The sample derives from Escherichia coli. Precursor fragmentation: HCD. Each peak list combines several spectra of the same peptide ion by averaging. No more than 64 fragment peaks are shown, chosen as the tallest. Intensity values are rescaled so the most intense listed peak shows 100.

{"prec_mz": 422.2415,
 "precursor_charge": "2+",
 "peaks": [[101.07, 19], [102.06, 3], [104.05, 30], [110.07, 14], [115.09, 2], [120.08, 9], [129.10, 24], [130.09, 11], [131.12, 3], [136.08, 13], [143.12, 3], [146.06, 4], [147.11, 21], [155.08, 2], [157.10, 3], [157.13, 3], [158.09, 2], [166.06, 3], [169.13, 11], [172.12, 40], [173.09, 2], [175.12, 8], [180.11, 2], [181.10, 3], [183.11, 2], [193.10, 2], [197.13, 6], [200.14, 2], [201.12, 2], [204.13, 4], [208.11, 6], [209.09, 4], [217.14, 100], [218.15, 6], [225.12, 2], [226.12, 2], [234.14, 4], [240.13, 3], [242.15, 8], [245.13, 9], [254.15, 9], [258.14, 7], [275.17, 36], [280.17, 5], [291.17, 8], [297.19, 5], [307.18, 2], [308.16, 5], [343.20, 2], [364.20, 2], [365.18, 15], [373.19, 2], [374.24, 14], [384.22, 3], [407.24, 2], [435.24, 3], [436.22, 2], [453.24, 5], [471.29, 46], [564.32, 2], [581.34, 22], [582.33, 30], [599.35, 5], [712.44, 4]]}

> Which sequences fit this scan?
1. MIQPVGAK (prob. 99%)

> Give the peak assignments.
217.14 is a2, 471.29 is y5, 275.17 is y3, 104.05 is M immonium, 582.33 is y6-NH3, 129.10 is y1-H2O, 147.11 is y1, 101.07 is Q immonium, 374.24 is y4, 130.09 is y1-NH3, 169.13 is internal PV-CO, 254.15 is internal PVG, 245.13 is b2, 242.15 is internal IQ, 258.14 is y3-NH3, 197.13 is internal PV, 218.15 is y2, 599.35 is y6, 712.44 is y7, 157.10 is internal VG, 200.14 is y2-H2O, 373.19 is b3, 226.12 is internal QP, 201.12 is y2-NH3